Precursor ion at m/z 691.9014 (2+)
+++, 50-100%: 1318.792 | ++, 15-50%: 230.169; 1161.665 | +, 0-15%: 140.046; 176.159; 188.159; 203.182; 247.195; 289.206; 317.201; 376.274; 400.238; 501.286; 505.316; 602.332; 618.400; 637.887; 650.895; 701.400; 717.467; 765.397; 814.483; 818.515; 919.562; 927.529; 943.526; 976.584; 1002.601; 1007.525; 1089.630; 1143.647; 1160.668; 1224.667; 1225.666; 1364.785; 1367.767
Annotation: 376.274 (y1+ +K(+229.16)), 505.316 (y2+ +E), 618.400 (y3+ +L), 717.467 (y4+ +V), 818.515 (y5+ +T), 919.562 (y6+ +T), 317.201 (b1+ +(+229.16)-S), 765.397 (b5+), 1007.525 (b7+ +LE), 1002.601 (y7-CH4SO+), 400.238 (b2-CH4SO+), 501.286 (b3-CH4SO+), 602.332 (b4-CH4SO+), 701.400 (b5-CH4SO+), 814.483 (b6-CH4SO+), 943.526 (b7-CH4SO+), 289.206 (a1+), 230.169 (cleaved tag)
Possible peptides:
1. (+229.16)-SM(+15.99)TTVLEK(+229.16), 99%
Formula: C54[13C]8H109N11[15N]2O19S | Calculated mass: 1381.7892 Da | Mass error: -0.7 ppm | Intensity explained: 31% | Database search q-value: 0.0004 | Protein: Calcium-transporting ATPase (NEMVEDRAFT_v1g166010, A7S3H9) | Taxon: Nematostella vectensis

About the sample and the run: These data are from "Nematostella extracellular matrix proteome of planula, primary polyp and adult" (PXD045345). Sample source (organism): Nematostella vectensis. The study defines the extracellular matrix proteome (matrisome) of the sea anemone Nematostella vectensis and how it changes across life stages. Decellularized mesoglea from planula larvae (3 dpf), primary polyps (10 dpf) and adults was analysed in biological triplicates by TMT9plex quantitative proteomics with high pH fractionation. Conditions of this sample: material: decellularized mesoglea (extracellular matrix). The peptides result from digestion with trypsin. Measurements were performed with Q Exactive as the instrument.